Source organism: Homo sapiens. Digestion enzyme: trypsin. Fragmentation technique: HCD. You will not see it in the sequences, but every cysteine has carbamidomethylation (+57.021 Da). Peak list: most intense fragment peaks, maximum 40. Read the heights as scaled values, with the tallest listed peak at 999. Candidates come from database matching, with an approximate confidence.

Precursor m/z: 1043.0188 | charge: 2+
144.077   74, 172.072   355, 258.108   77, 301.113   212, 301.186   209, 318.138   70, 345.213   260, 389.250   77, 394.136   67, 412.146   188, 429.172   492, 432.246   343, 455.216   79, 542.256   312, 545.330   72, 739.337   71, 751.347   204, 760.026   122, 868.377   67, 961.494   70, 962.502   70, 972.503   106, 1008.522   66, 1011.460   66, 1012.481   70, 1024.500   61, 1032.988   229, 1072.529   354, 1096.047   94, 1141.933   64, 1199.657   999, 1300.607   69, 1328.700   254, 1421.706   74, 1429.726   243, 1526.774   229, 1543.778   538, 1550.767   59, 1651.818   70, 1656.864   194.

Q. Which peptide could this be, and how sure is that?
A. (carb)-QEQINTEPLEDTVLSPTK
P(correct): 99%

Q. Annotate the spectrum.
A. 1199.66 -> y11 | 1543.78 -> y14 | 429.17 -> b3 | 172.07 -> b1 | 432.25 -> y4 | 542.26 -> b4 | 345.21 -> y3 | 1328.70 -> y12 | 1429.73 -> y13 | 1526.77 -> y14-NH3 | 301.11 -> b2 | 1656.86 -> y15 | 412.15 -> b3-NH3 | 455.22 -> int PLED | 258.11 -> int EQ | 144.08 -> a1 | 545.33 -> y5 | 739.34 -> b6-H2O | 868.38 -> b7-H2O

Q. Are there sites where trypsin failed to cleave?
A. Zero missed sites.

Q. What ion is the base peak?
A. The peak at m/z 1199.657 is y11: the last 11 residues (PLEDTVLSPTK), charge 1+.

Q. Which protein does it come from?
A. DNA-directed RNA polymerase I subunit RPA34 (POLR1G, O15446), residues 271 to 288.